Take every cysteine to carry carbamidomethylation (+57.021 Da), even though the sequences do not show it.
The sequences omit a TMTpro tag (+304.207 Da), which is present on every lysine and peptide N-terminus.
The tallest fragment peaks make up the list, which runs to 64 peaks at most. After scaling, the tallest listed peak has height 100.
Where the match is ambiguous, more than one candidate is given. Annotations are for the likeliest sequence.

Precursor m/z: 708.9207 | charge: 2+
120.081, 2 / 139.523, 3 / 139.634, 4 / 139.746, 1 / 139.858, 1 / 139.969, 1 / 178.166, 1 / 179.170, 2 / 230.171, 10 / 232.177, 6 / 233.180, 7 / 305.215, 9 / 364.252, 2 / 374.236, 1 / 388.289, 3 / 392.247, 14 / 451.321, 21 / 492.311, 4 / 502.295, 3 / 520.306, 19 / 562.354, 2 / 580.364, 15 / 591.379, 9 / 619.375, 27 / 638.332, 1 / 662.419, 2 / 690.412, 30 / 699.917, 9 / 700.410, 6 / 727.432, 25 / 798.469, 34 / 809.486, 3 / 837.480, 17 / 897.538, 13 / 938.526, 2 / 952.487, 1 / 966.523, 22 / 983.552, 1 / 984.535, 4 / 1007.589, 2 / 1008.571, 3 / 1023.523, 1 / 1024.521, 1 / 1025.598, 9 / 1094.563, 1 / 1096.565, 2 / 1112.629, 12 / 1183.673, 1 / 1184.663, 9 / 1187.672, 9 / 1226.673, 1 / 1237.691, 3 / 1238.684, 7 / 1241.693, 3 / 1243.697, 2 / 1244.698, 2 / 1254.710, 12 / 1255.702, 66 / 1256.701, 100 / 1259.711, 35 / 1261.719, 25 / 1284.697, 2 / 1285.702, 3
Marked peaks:
mz,ion
451.32,y(1) +K
580.36,y(2) +E
727.43,y(3) +F
798.47,y(4) +A
897.54,y(5) +V
1025.60,y(6) +Q
392.25,b(1) +S
520.31,b(2) +Q
619.38,b(3) +V
690.41,b(4) +A
837.48,b(5) +F
966.52,b(6) +E
562.35,y(2)-H2O
1007.59,y(6)-H2O
1008.57,y(6)-NH3
502.30,b(2)-H2O
364.25,a(1)
492.31,a(2)
591.38,a(3)
662.42,a(4)
809.49,a(5)
938.53,a(6)
699.92,parent-H2O²⁺
700.41,parent-NH3²⁺
120.08,imm(F)
305.22,intact tag
Leading candidate: SQVAFEK
ID confidence: almost certain
Theoretical neutral mass: 1415.8270 Da
Error: -0.1 ppm
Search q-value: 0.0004
Neutral mass: 1415.827 Da
Order not shown by the fragments: none

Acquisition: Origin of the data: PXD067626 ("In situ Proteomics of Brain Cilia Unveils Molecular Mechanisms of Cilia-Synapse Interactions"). In terms of species, the sample is from Mus musculus. Sample details: extract: streptavidin-enriched biotinylated proteins; fraction: fraction 6. Digestion protease: trypsin. Frag. method: HCD.